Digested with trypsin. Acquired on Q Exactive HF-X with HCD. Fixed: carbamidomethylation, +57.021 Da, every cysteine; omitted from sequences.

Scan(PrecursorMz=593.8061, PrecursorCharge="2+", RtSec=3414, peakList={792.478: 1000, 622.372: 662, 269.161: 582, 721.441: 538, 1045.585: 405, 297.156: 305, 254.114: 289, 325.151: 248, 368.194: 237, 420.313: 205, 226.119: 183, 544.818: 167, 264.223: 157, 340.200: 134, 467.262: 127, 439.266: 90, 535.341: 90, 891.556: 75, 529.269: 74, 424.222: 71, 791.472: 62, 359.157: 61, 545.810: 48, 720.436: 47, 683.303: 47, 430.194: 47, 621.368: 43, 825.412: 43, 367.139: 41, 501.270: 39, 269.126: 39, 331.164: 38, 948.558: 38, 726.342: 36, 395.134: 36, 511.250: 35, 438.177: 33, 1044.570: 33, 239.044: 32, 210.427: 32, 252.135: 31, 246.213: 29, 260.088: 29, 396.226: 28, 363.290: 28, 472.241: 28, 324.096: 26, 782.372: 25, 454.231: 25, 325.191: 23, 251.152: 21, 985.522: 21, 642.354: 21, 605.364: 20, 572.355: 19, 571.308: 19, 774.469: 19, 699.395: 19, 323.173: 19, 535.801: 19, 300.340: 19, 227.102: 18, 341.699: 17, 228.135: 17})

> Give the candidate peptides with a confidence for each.
AS[Phospho]GVAVSDGVIK[Label:2H(4)]
Probability: 0.99

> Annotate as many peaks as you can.
228.135: internal GVA; 239.044: b(2); 246.213: y(2)-H2O; 260.088: internal SDG; 264.223: y(2); 297.156: b(4)-H3PO4; 324.096: internal S[Phospho]GV; 359.157: internal VSDG; 363.290: y(3); 367.139: a(4); 368.194: b(5)-H3PO4; 395.134: b(4); 420.313: y(4); 467.262: b(6)-H3PO4; 535.341: y(5); 544.818: prec-H3PO4++; 622.372: y(6); 721.441: y(7); 726.342: b(9)-H3PO4; 774.469: y(8)-H2O; 792.478: y(8); 825.412: b(10)-H3PO4

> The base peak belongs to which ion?
m/z 792.478, ion y(8), the last 8 residues (AVSDGVIK), charge 1+.